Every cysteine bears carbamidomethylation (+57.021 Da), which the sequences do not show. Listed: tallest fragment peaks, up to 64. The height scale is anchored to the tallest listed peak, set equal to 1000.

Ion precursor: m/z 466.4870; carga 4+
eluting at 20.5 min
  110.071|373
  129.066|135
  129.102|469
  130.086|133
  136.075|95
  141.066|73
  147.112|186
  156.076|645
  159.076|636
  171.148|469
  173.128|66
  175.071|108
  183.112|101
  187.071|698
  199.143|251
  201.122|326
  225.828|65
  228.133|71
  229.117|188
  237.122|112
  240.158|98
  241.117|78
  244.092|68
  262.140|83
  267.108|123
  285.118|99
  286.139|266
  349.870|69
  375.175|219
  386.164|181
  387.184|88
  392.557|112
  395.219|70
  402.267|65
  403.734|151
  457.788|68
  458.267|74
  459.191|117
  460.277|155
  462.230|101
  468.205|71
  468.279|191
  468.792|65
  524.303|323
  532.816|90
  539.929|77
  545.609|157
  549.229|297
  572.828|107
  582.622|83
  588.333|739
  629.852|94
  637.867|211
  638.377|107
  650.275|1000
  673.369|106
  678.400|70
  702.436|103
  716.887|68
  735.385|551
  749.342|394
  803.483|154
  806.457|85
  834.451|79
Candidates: {"VEDSSSNGQAHIHVVGVK": "good, 90%"}
Modifications: none | Formula: C78H127N25O28 | Precursor mass error: -5.0 ppm | Explained intensity: 19% | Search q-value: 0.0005 | Taxon: Homo sapiens | Neutral mass: 1861.919 Da | Order not shown by the fragments: V1-E2, D3-S4, G8-V14, V15-G16
Ions assigned: y1 = 147.112 | y4 = 402.267 | y11++ = 572.828 | y12++ = 629.852 | y13++ = 673.369 | y14++ = 716.887 | y16+++ = 545.609 | b2 = 229.117 | b16+++ = 539.929 | y1-H2O = 129.102 | y1-NH3 = 130.086 | a2 = 201.122 | parent-NH3++++ = 462.230 | H immonium = 110.071

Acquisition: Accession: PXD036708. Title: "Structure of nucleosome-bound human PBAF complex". The biological source of the sample is Homo sapiens. The sample: strain: Expi293F; material: purified recombinant PBAF complex bound to acetylated nucleosome; treatment: DSS cross-linking with ADP-BeF3. Digested with trypsin. These are HCD spectra acquired on Q Exactive.